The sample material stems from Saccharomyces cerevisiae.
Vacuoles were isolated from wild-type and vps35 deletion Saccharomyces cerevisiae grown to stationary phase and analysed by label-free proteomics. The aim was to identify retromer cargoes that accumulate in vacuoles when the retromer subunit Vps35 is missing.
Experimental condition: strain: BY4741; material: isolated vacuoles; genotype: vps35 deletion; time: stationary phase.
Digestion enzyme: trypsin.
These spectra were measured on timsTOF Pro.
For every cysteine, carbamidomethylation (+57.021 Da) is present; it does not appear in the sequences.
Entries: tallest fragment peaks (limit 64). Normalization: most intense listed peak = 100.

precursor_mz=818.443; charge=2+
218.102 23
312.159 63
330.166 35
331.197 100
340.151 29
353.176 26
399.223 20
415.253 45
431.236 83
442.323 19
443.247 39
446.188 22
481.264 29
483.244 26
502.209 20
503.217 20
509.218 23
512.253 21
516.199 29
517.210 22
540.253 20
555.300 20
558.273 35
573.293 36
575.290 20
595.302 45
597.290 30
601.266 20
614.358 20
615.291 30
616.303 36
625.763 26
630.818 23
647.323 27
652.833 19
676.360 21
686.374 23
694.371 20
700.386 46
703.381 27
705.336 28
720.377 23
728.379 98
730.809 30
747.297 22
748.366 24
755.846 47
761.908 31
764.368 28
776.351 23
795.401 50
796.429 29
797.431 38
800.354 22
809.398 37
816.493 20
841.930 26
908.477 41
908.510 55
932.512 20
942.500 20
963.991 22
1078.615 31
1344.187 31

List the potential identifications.
ISELDGILTVYTPSK (0.99)

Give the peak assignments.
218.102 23 none
312.159 63 b3-18
330.166 35 b3
331.197 100 y3
340.151 29 none
353.176 26 none
399.223 20 internal LDGI
415.253 45 a4
431.236 83 none
442.323 19 none
443.247 39 b4
446.188 22 none
481.264 29 none
483.244 26 none
502.209 20 none
503.217 20 none
509.218 23 none
512.253 21 none
516.199 29 none
517.210 22 none
540.253 20 b5-18
555.300 20 none
558.273 35 b5
573.293 36 none
575.290 20 none
595.302 45 y5
597.290 30 b6-18
601.266 20 none
614.358 20 none
615.291 30 b6
616.303 36 none
625.763 26 none
630.818 23 none
647.323 27 none
652.833 19 none
676.360 21 y6-18
686.374 23 none
694.371 20 y6
700.386 46 a7
703.381 27 none
705.336 28 none
720.377 23 none
728.379 98 b7
730.809 30 none
747.297 22 none
748.366 24 none
755.846 47 none
761.908 31 y14(2+)
764.368 28 none
776.351 23 none
795.401 50 none
796.429 29 none
797.431 38 none
800.354 22 none
809.398 37 none
816.493 20 none
841.930 26 none
908.477 41 none
908.510 55 y8
932.512 20 none
942.500 20 b9
963.991 22 none
1078.615 31 y10
1344.187 31 none

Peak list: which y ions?
y3, y5, y6, y8, y10 and y14.

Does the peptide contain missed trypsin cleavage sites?
None.